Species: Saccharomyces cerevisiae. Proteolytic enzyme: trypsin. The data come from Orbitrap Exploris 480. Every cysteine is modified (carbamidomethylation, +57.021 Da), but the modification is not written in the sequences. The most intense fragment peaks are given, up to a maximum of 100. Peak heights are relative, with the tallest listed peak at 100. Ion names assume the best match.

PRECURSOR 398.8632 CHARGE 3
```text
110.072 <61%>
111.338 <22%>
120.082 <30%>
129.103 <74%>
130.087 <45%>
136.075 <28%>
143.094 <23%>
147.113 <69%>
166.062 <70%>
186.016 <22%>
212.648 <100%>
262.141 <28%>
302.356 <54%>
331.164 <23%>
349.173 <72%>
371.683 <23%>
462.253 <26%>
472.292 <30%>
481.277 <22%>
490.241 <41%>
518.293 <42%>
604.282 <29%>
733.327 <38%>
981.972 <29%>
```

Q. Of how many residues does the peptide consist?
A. Its length is 10 residues.

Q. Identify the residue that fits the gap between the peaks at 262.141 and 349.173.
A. The gap equals 87.032 and corresponds to serine (S), which has a residue mass of 87.032.

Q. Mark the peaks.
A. y1 +K 147.113; y2 +D 262.141; y3 +S 349.173; y4 +L 462.253; b4 490.241; b5 +N 604.282; b6 +E 733.327; y1-H2O 129.103; y1-NH3 130.087; y3-H2O 331.164; imm F 120.082

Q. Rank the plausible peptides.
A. ARDFNELSDK
Conf.: 0.99
Also possible: none found

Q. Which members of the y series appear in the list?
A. y1, y2, y3 and y4.

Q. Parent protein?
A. Mitochondrial outer membrane protein OM45 (OM45, P16547), residues 179 to 188.

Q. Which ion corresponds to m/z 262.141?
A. Ion y2 is the peak at m/z 262.141: the last 2 residues (DK), charge 1+.

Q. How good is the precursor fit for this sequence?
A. Theory gives m/z 398.8632; the error is then +0.1 ppm.